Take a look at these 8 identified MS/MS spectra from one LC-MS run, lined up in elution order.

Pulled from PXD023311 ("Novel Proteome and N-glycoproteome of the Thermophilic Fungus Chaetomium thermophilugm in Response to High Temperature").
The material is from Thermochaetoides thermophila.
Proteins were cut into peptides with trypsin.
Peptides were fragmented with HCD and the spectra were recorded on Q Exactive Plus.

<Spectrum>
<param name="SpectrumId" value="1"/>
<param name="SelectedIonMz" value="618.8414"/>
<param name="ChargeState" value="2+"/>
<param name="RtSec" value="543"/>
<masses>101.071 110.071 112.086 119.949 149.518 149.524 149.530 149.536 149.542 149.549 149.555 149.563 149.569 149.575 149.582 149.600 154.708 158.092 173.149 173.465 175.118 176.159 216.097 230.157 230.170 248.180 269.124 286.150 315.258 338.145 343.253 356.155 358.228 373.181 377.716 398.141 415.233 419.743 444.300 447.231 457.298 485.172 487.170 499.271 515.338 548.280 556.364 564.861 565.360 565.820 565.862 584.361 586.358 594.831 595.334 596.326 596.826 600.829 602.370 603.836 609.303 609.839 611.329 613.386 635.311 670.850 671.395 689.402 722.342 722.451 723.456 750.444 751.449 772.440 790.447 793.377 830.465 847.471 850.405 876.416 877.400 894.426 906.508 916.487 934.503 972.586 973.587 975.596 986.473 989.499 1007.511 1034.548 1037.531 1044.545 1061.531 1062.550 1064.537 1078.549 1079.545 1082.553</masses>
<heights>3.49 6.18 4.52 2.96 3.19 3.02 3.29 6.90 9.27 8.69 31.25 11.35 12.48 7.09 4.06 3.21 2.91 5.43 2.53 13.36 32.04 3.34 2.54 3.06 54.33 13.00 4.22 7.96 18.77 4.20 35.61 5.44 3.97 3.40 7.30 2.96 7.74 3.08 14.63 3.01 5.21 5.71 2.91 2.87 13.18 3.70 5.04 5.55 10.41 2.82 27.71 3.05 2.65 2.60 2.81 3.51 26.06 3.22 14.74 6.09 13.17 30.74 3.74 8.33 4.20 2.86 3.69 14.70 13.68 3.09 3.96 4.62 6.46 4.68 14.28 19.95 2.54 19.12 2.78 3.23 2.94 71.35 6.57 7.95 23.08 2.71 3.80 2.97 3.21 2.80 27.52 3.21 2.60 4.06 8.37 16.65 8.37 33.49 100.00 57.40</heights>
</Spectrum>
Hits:
* (+229.16)-LTASSTGSQR, confident
Error: +0.8 ppm; From protein: MoaB/Mog domain-containing protein (CTHT_0034580, G0S6E0); Residues the ladder does not order: none
Assignments: {"imm Q": 101.071, "imm R-NH3": 112.086, "y1-NH3": 158.092, "y1": 175.118, "cleaved tag": 230.170, "y2-NH3": 286.150, "a1": 315.258, "b1": 343.253, "y3-NH3": 373.181, "b2": 444.300, "y4": 447.231, "b3": 515.338, "y5": 548.280, "b4-H2O": 584.361, "b4": 602.370, "precursor-H2O++": 609.839, "y6": 635.311, "b5-H2O": 671.395, "b5": 689.402, "y7": 722.342, "b6-H2O": 772.440, "b6": 790.447, "y8": 793.377, "b7": 847.471, "y9-H2O": 876.416, "y9-NH3": 877.400, "y9": 894.426, "a8": 906.508, "b8-H2O": 916.487, "b8": 934.503, "b9-H2O": 1044.545, "b9": 1062.550}

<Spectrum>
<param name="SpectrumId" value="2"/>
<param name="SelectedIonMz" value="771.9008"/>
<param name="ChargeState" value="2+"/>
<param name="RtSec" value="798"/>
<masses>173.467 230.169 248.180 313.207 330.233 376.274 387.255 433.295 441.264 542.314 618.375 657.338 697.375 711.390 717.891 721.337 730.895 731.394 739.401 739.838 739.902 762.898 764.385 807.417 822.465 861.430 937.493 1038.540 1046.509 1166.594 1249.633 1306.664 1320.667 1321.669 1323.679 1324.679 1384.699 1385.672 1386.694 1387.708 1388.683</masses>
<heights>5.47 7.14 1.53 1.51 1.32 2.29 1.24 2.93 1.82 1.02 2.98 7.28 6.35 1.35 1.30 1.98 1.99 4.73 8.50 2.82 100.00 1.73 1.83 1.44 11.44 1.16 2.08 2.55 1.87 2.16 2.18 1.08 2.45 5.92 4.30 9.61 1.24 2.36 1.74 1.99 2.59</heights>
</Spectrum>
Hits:
* (+229.16)-M(+15.99)QTDGFGQGK(+229.16), probable
Error: -2.8 ppm; From protein: Carrier protein (Ymc1)-like protein (CTHT_0016270, G0S278); Residues the ladder does not order: G5-F6, G7-Q8
Assignments: {"cleaved tag": 230.169, "y1": 376.274, "y2": 433.295, "b2-CH4SO": 441.264, "b3-CH4SO": 542.314, "y4": 618.375, "b4-CH4SO": 657.338, "b4": 721.337, "precursor-CH4SO++": 739.902, "precursor-H2O++": 762.898, "y6": 822.465, "b6-CH4SO": 861.430, "y7": 937.493, "y8": 1038.540, "b8-CH4SO": 1046.509, "y9": 1166.594}

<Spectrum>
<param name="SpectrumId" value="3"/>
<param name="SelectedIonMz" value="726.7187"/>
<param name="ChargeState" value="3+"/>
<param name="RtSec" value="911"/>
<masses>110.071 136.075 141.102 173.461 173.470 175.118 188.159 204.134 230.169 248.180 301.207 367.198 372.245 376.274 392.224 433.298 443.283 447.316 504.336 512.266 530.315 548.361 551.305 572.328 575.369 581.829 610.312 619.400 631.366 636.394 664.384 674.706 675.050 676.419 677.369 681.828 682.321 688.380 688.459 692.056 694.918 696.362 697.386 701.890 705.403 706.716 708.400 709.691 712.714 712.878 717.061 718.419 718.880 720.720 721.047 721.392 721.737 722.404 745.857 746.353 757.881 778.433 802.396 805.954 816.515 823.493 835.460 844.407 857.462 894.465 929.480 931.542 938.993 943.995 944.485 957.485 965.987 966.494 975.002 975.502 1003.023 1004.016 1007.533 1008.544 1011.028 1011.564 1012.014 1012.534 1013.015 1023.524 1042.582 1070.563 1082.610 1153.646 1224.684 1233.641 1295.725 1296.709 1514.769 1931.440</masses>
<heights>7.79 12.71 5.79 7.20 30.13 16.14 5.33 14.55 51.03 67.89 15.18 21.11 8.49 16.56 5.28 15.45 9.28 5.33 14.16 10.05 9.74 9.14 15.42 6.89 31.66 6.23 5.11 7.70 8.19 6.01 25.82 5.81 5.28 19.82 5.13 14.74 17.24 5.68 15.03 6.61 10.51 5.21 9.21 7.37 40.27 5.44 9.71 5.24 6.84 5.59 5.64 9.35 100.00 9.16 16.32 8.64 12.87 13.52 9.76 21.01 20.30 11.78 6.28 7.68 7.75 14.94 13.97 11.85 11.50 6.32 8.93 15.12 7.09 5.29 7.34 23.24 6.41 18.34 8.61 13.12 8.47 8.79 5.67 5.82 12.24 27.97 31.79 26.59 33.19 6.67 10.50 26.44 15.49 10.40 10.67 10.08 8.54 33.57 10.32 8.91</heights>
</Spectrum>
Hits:
* (+229.16)-GNLGHWESHDQIAAGK(+229.16), confident
Error: -1.9 ppm; From protein: Probable dipeptidyl-aminopeptidase B (CTHT_0073090, G0SHR4); Residues the ladder does not order: G1-H5, W6-E7, S8-H9
Assignments: {"imm H": 110.071, "cleaved tag": 230.169, "y1": 376.274, "y2": 433.298, "y3": 504.336, "b7++": 512.266, "y4": 575.369, "b10++": 681.828, "y5": 688.459, "b5": 708.400, "precursor-H2O+++": 720.720, "precursor-NH3+++": 721.047, "b11++": 745.857, "b12++": 802.396, "y6": 816.515, "y7": 931.542, "b7": 1023.524}
Likely interfering peptide: (+229.16)-AAASTFGATAK(+229.16), charge 2, m/z 727.42; its peaks: b2 372.245, b3 443.283, y2 447.316, b4 530.315, y3 548.361, y4 619.400, b5 631.366, y5 676.419, b6 778.433, y6 823.493, b9 1007.533, y8 1011.564, y9 1082.610, y10 1153.646

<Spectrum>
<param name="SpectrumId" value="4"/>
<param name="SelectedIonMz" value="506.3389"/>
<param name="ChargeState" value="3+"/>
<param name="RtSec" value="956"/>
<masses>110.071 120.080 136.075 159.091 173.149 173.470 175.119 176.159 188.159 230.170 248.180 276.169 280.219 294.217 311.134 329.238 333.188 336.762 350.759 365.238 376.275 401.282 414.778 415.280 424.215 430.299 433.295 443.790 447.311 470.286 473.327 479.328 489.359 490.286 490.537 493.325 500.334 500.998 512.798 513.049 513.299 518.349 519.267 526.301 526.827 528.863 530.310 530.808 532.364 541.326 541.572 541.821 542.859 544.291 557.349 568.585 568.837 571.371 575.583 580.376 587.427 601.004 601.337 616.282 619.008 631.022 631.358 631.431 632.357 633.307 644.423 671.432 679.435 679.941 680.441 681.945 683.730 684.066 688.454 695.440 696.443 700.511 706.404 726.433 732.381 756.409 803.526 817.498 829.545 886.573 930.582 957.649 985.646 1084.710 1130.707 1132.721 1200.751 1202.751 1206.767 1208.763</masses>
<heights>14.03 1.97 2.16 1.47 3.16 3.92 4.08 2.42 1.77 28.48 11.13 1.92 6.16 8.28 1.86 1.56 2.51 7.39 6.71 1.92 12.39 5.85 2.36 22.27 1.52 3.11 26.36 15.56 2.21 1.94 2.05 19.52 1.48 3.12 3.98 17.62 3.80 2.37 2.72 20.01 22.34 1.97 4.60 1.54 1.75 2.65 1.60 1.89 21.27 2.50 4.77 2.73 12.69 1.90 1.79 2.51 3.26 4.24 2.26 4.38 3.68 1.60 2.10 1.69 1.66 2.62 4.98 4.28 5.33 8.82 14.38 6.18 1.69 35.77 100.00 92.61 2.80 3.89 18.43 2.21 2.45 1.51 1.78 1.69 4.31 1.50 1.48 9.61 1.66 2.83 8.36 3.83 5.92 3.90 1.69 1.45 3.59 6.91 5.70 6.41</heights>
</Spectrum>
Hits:
* (+229.16)-K(+229.16)IEGVVGK(+229.16), confident
Error: -0.5 ppm; From protein: Nucleoporin POM152 (POM152, G0SB44); Residues the ladder does not order: none
Assignments: {"cleaved tag": 230.170, "b1++": 294.217, "b2++": 350.759, "y1": 376.275, "b3++": 415.280, "y2": 433.295, "b4++": 443.790, "b5++": 493.325, "precursor-H2O+++": 500.334, "y3": 532.364, "b6++": 542.859, "b7++": 571.371, "b1": 587.427, "y4": 631.431, "y5-NH3": 671.432, "y5": 688.454, "b2": 700.511, "y6": 817.498, "b3": 829.545, "b4": 886.573, "y7": 930.582, "a5": 957.649, "b5": 985.646, "b6": 1084.710}

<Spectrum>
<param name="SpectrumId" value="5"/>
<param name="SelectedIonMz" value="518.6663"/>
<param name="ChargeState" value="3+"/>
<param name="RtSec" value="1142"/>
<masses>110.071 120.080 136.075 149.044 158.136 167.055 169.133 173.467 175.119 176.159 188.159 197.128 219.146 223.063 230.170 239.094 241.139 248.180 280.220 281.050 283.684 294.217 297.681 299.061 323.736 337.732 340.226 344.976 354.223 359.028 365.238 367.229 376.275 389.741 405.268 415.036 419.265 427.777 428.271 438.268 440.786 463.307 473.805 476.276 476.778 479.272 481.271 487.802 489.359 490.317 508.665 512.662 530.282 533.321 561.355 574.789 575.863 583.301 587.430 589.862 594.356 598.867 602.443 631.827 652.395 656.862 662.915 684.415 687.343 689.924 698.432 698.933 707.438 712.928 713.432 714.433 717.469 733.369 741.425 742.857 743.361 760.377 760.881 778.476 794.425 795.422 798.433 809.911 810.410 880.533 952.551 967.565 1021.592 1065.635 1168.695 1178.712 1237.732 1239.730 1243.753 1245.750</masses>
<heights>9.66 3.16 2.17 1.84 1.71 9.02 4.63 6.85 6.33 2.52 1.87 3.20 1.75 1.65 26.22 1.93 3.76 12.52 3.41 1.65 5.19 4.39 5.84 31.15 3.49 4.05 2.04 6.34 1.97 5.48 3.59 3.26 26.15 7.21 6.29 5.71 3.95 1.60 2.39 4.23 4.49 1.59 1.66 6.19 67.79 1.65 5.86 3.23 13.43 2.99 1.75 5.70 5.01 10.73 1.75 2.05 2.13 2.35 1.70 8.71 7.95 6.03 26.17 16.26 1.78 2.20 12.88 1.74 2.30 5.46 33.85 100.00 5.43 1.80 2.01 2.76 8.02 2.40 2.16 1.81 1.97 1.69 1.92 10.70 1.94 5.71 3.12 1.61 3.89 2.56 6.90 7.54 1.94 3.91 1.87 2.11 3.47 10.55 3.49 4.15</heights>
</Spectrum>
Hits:
* (+229.16)-K(+229.16)SYDLLK(+229.16), confident
Error: -1.7 ppm; From protein: Acyl-protein thioesterase 1 (CTHT_0012390, G0S154); Residues the ladder does not order: none
Assignments: {"imm Y": 136.075, "cleaved tag": 230.170, "b1++": 294.217, "b2++": 337.732, "y1": 376.275, "b3++": 419.265, "b4++": 476.778, "y2": 489.359, "precursor-H2O+++": 512.662, "b5++": 533.321, "b1": 587.430, "b6++": 589.862, "y3": 602.443, "y4": 717.469, "y5": 880.533, "b4": 952.551, "y6": 967.565, "b5": 1065.635, "b6": 1178.712}

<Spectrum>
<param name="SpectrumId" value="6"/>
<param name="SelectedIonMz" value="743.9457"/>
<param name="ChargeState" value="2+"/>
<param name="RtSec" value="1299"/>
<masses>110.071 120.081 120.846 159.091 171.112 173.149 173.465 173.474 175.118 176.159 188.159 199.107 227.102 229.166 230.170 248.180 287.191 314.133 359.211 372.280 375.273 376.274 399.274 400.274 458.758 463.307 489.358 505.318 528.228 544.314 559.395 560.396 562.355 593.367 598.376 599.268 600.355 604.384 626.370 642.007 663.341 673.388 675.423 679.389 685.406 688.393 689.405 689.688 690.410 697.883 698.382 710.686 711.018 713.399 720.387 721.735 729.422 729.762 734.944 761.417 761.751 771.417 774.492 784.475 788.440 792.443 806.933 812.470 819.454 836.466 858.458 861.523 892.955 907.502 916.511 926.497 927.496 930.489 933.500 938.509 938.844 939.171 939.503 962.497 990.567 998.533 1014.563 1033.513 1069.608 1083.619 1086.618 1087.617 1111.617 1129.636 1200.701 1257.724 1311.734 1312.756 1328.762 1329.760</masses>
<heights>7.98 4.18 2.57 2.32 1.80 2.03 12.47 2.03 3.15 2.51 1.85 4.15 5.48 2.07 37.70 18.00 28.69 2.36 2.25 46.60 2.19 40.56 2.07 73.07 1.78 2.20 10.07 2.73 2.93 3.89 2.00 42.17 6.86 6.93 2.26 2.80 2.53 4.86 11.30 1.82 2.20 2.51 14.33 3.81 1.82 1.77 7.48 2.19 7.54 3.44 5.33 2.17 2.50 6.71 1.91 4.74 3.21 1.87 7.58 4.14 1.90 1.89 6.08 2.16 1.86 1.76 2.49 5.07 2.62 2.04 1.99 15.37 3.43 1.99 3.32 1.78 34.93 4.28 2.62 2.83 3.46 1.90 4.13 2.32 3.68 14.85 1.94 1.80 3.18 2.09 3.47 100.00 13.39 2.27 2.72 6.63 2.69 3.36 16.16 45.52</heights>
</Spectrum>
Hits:
* (+229.16)-GIPESVDAIK(+229.16), confident
Error: -2.7 ppm; From protein: Lactoylglutathione lyase (CTHT_0043200, G0SAR3); Residues the ladder does not order: none
Assignments: {"int. PE-CO": 199.107, "int. PE": 227.102, "cleaved tag": 230.170, "b1": 287.191, "int. PES": 314.133, "a2": 372.280, "y1": 376.274, "b2": 400.274, "y2": 489.358, "int. PESVD": 528.228, "y8++": 544.314, "y3": 560.396, "a4": 598.376, "int. PESVDA": 599.268, "b4": 626.370, "y4": 675.423, "a5": 685.406, "b5": 713.399, "precursor-H2O++": 734.944, "y5": 774.492, "a6": 784.475, "b6": 812.470, "y6": 861.523, "b7": 927.496, "y7": 990.567, "b8": 998.533, "y8-H2O": 1069.608, "a9": 1083.619, "y8": 1087.617, "b9": 1111.617, "y9": 1200.701}

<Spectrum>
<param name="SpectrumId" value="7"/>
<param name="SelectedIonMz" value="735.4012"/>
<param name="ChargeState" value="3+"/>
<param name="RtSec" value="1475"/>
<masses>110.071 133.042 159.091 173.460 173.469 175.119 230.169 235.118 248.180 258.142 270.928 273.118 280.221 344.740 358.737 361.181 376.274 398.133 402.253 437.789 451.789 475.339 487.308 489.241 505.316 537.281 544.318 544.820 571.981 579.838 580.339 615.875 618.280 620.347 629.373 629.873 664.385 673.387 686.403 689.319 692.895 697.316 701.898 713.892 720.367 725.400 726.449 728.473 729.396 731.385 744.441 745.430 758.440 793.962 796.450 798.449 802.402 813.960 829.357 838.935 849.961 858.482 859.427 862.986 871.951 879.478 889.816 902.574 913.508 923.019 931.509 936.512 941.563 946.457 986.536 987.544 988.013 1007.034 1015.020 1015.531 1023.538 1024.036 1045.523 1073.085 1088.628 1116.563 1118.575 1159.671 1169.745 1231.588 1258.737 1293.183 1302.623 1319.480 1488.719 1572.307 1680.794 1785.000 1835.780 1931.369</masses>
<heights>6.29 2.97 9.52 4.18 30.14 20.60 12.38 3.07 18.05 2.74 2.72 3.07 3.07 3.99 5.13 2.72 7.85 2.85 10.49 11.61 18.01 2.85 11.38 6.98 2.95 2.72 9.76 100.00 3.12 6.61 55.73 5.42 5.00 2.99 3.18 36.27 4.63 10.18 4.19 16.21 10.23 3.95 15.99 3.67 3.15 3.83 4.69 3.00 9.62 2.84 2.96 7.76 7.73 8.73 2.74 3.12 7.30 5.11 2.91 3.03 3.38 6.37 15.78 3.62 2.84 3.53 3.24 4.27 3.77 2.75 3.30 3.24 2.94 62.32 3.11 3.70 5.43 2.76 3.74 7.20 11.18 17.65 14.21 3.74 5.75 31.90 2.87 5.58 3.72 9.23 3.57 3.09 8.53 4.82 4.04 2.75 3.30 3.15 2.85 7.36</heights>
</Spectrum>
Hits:
* (+229.16)-K(+229.16)ESVADAVSGLAEQADR, confident
Error: -1.5 ppm; From protein: EDC4-like protein pdc1 beta-propeller domain-containing protein (CTHT_0007720, G0RYS4); Residues the ladder does not order: K1-E2, A15-D16
Assignments: {"y1": 175.119, "cleaved tag": 230.169, "int. SVA": 258.142, "y2-NH3": 273.118, "b2++": 358.737, "y3": 361.181, "b3++": 402.253, "b4++": 451.789, "b5++": 487.308, "y4": 489.241, "b6++": 544.820, "b7++": 580.339, "y5": 618.280, "b8++": 629.873, "b9-H2O++": 664.385, "b9++": 673.387, "y6": 689.319, "b10-H2O++": 692.895, "b10++": 701.898, "precursor-H2O+++": 729.396, "b11++": 758.440, "b12++": 793.962, "y7": 802.402, "b13-NH3++": 849.961, "b13++": 858.482, "y8": 859.427, "b4": 902.574, "b14-H2O++": 913.508, "y9": 946.457, "b16-NH3++": 1007.034, "b16++": 1015.531, "y10": 1045.523, "b6": 1088.628, "y11": 1116.563, "b7": 1159.671, "y12": 1231.588, "b8": 1258.737, "y13": 1302.623, "y15": 1488.719}

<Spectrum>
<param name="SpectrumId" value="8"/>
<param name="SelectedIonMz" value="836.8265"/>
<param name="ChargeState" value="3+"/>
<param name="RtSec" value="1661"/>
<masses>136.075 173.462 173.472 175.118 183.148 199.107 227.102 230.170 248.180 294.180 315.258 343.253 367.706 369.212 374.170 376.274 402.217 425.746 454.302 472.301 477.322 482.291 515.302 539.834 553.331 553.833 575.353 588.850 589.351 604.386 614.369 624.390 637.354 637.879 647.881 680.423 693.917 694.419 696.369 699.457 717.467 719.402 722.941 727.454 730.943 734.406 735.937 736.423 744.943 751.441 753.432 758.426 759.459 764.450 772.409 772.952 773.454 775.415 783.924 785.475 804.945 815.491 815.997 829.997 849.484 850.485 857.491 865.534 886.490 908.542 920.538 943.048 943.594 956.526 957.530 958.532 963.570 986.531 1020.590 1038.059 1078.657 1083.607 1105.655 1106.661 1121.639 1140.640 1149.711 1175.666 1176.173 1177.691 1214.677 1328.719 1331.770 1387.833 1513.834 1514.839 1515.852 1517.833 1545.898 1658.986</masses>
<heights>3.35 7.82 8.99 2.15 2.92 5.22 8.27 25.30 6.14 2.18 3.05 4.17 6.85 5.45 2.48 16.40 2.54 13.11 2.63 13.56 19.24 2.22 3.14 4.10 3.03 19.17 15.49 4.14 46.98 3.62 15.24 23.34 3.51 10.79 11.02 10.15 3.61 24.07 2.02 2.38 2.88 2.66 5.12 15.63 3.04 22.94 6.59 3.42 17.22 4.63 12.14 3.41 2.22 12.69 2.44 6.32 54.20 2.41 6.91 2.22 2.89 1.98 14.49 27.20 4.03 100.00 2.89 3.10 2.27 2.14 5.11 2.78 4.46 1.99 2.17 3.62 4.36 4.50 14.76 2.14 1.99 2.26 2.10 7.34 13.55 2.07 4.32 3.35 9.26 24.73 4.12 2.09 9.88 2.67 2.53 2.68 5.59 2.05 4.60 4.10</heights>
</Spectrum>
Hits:
* (+229.16)-LNK(+229.16)EYAPITGLPEFTK(+229.16), confident
Error: -1.2 ppm; From protein: Aspartate aminotransferase (CTHT_0000600, G0RYU4); Residues the ladder does not order: N2-E4
Assignments: {"imm Y": 136.075, "int. PE-CO": 199.107, "int. PE": 227.102, "cleaved tag": 230.170, "a1": 315.258, "b1": 343.253, "int. PITG": 369.212, "int. PEF": 374.170, "y1": 376.274, "y5++": 425.746, "b4++": 472.301, "y2": 477.322, "y6++": 482.291, "b5++": 553.833, "b6++": 589.351, "y3": 624.390, "b7++": 637.879, "b8++": 694.419, "b9-H2O++": 735.937, "b9++": 744.943, "y4": 753.432, "b10-H2O++": 764.450, "b10++": 773.454, "b11++": 829.997, "y5": 850.485, "b13++": 943.048, "b4": 943.594, "y6": 963.570, "y7": 1020.590, "a5": 1078.657, "y15++": 1083.607, "b5": 1106.661, "y8": 1121.639, "b6": 1177.691, "y10": 1331.770, "b8": 1387.833, "b10": 1545.898, "b11": 1658.986}